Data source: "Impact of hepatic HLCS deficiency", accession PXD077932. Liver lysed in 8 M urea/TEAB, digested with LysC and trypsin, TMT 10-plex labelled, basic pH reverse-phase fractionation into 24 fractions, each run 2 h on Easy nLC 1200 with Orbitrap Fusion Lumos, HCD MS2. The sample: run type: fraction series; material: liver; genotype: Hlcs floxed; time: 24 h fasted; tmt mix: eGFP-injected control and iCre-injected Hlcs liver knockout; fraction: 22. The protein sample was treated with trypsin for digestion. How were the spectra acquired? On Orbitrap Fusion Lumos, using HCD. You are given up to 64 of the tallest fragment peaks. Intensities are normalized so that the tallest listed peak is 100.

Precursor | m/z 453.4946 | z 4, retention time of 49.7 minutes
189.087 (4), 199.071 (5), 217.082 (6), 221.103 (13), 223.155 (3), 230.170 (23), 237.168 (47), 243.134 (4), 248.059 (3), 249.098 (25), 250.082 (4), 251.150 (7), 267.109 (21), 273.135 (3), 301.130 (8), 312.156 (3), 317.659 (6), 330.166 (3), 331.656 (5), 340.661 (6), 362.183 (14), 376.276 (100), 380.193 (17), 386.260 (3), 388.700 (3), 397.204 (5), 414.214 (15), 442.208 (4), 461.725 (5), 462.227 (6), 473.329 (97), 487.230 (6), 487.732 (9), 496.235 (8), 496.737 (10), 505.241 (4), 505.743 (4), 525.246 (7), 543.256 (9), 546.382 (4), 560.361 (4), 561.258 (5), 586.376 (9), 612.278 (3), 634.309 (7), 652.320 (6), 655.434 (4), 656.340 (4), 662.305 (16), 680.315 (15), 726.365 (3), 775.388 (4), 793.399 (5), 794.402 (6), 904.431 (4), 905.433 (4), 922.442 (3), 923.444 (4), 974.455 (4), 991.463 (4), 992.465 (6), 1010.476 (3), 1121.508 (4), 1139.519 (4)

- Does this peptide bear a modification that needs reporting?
  Yes, report a TMT 6/10/11-plex tag on K13.

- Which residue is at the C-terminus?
  The residue is lysine (K).

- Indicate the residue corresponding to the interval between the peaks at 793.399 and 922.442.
  For a gap of 129.043, the match is glutamate (E), with residue mass 129.043.

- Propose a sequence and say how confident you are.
  1. EHLYHLESELSPK[+229.1629] | 99%

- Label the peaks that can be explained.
  y1+ 376.276 | y2+ 473.329 | y2++ 237.168 | y3+ 560.361 | b2+ 267.109 | b3+ 380.193 | b4+ 543.256 | b5+ 680.315 | b5++ 340.661 | b6+ 793.399 | b6++ 397.204 | b7+ 922.442 | b7++ 461.725 | b8++ 505.241 | y4-H2O+ 655.434 | b2-H2O+ 249.098 | b3-H2O+ 362.183 | b4-H2O+ 525.246 | b5-H2O+ 662.305 | b5-H2O++ 331.656 | b6-H2O+ 775.388 | b7-H2O+ 904.431 | b8-H2O+ 991.463 | b8-H2O++ 496.235 | a5+ 652.320 | int ES-CO 189.087 | int ES-H2O 199.071 | int ES 217.082 | int HL-CO 223.155 | int LE 243.134 | int HL 251.150 | int YH-CO 273.135 | int YH 301.130 | int LES-H2O 312.156 | int LES 330.166 | int HLY 414.214 | whole tag 230.170 | b8++ isotope 505.743 | b7+ isotope 923.444

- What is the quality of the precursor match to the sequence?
  Theoretical m/z 453.4939; mass error +1.6 ppm.

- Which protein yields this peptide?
  MYG1 exonuclease (Myg1, Q9JK81), residues 273 to 285.

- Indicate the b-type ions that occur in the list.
  b2, b3, b4, b5, b6, b7 and b8.